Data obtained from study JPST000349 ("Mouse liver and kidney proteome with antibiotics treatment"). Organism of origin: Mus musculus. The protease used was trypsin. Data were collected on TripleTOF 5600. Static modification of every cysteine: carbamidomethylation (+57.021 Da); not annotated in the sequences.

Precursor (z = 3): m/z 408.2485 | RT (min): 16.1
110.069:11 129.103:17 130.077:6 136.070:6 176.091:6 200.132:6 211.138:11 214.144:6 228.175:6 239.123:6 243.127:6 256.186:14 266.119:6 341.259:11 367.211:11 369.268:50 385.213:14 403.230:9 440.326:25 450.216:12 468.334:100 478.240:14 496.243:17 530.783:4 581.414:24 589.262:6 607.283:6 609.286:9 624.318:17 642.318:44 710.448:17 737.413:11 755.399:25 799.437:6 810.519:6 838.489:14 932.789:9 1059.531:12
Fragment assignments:
  110.069 immonium H
  129.103 y1-H2O
  367.211 y3-H2O
  369.268 b3
  385.213 y3
  468.334 b4
  496.243 y4-NH3
  581.414 b5
  624.318 y5-H2O
  642.318 y5
  710.448 b6
  755.399 y6
Sequence: RVLVLEQHTK
Confidence in the match: 99%
PTMs: none | Formula: C54H95N17O15 | Calculated mass: 1221.7194 Da | Precursor error: +3.5 ppm | Intensity explained: 60% | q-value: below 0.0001 | Organism: Mus musculus | Order not fixed by the main ion series: R1-L3, H8-K10